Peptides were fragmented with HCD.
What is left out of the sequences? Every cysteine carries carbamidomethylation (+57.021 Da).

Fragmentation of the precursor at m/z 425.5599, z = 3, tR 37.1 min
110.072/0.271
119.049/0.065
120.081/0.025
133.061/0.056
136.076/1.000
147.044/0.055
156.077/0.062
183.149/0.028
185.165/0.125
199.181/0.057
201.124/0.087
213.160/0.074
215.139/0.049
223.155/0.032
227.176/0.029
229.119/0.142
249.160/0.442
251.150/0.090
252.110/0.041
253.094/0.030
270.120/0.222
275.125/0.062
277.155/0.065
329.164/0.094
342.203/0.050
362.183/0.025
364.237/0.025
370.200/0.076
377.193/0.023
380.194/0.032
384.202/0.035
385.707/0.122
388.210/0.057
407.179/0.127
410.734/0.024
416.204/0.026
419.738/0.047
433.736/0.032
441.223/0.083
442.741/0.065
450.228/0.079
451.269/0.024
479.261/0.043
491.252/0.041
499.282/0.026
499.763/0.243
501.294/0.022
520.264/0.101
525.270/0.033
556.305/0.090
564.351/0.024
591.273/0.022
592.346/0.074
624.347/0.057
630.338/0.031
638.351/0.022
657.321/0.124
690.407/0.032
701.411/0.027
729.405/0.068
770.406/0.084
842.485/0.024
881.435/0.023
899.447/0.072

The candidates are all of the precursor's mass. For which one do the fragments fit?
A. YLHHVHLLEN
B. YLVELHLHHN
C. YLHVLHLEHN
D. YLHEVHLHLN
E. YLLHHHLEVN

It is B, YLVELHLHHN.

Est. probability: 99%
Interpreted peaks: 110.072 imm(H); 133.061 y1; 136.076 imm(Y); 185.165 LV-CO internal; 201.124 VE-CO internal; 213.160 LV internal; 223.155 LH-CO internal; 229.119 VE internal; 249.160 a2; 251.150 LH internal; 252.110 y2-H2O; 253.094 y2-NH3; 270.120 y2; 275.125 HH internal; 277.155 b2; 329.164 y5++; 342.203 LVE internal; 362.183 ELH-H2O internal; 364.237 LHL internal; 377.193 y6-NH3++; 380.194 ELH internal; 385.707 y6++; 388.210 HLH internal; 407.179 y3; 441.223 y7-H2O++; 450.228 y7++; 479.261 VELH internal; 491.252 y8-NH3++; 499.763 y8++; 501.294 LHLH internal; 520.264 y4; 525.270 HLHH internal; 556.305 y9++; 657.321 y5; 770.406 y6; 881.435 y7-H2O; 899.447 y7